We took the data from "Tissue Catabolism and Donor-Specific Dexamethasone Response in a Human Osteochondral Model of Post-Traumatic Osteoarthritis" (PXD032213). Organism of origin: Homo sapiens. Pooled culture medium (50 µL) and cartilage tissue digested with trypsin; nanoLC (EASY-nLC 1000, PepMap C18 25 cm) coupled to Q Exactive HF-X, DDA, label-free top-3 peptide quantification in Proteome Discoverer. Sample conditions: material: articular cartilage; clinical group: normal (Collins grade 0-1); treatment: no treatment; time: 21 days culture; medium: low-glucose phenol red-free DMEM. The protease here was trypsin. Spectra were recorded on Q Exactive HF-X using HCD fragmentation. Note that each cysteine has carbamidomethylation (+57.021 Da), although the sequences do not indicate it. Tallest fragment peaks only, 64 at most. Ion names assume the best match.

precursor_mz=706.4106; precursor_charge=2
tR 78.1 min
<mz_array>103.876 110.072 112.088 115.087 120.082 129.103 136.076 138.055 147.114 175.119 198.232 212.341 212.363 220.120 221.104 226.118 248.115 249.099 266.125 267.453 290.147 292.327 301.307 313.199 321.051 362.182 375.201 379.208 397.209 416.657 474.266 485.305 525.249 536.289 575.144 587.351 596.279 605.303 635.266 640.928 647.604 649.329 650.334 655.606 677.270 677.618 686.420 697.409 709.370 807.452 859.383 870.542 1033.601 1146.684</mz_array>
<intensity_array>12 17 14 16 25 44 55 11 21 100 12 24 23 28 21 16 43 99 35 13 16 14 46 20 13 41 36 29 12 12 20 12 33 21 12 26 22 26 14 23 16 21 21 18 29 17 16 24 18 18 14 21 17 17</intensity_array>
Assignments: 147.114 y1, 375.201 y3, 474.266 y4, 587.351 y5, 686.420 y6, 870.542 y8, 1033.601 y9, 1146.684 y10, 266.125 b2, 379.208 b3, 129.103 y1-H2O, 248.115 b2-H2O, 249.099 b2-NH3, 362.182 b3-NH3, 525.249 b4-NH3, 596.279 b5-NH3, 709.370 b6-NH3, 807.452 b7-H2O, 697.409 parent-H2O 2+, 110.072 immonium H, 136.076 immonium Y
Potential peptides:
1. QHLYALVLVNNK (99%)
Modifications: none
Chemical formula: C65H106N18O17
Calculated mass: 1410.7983 Da
Share of listed intensity explained: 48%
Backbone bonds with an ion: 8 of 11
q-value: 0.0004
From protein: Biglycan (BGN, P21810)
Residues: 114-125
Organism: Homo sapiens
Peptide ends: one end was not made by the enzyme